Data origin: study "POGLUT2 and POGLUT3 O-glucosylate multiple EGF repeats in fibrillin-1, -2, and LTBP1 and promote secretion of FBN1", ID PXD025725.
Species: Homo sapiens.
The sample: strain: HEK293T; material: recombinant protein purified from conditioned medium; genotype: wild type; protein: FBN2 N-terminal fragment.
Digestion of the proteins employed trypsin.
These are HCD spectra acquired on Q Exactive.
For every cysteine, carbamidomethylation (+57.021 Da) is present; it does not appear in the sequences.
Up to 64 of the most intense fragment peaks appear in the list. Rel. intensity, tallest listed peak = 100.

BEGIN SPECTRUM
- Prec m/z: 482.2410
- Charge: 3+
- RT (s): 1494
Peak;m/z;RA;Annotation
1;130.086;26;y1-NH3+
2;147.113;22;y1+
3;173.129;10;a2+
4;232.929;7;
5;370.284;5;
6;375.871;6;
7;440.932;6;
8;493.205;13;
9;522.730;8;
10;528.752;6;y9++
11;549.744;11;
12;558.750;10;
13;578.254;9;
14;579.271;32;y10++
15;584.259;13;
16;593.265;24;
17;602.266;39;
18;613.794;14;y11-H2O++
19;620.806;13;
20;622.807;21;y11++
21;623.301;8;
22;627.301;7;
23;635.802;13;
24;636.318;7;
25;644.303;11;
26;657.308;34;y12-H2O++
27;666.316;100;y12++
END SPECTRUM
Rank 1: LSSTGLICIDSLK with a calcium ion in place of two protons (+37.947 Da); the site is not settled
Match confidence: about even, 40%
Measured neutral mass: 1443.701 Da